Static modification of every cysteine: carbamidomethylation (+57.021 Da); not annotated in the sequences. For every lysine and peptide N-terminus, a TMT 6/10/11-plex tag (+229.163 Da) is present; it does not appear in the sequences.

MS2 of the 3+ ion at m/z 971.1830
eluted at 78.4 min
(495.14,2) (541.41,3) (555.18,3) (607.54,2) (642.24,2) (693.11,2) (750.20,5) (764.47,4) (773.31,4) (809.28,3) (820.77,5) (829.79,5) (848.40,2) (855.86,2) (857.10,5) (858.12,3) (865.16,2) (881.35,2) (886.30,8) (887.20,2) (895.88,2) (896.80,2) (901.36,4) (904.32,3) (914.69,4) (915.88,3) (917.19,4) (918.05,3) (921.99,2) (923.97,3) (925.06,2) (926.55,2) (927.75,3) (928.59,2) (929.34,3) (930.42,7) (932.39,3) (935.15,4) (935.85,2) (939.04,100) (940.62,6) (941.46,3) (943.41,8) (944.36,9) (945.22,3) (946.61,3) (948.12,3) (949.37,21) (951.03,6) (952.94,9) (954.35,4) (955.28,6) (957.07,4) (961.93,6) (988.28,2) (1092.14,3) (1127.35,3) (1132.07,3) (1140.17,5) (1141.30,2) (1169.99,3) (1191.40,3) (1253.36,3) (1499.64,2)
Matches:
1) KLCQPQSTGSLLGDPAASSPPGER - 90%
Modifications: only the fixed ones; Molecular formula: C118[13C]8H209N33[15N]2O41S; Calculated monoisotopic mass: 2910.5275 Da; Precursor mass error: -0.1 ppm; Explained intensity: 5%; Protein's organism: Homo sapiens; Order not shown by the fragments: K1-L12, G13-A17, P20-R24
Fragment matches: 555.18: y5 | 642.24: y6 | 886.30: b12++ | 1092.14: b17++

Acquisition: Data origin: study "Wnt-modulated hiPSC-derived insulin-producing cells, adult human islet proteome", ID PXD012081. The sample derives from Homo sapiens. The protein sample was treated with trypsin for digestion. The measurements used Orbitrap Fusion as the mass spectrometer and CID for fragmentation. Low-resolution MS/MS; allow 0.5 m/z on fragment masses.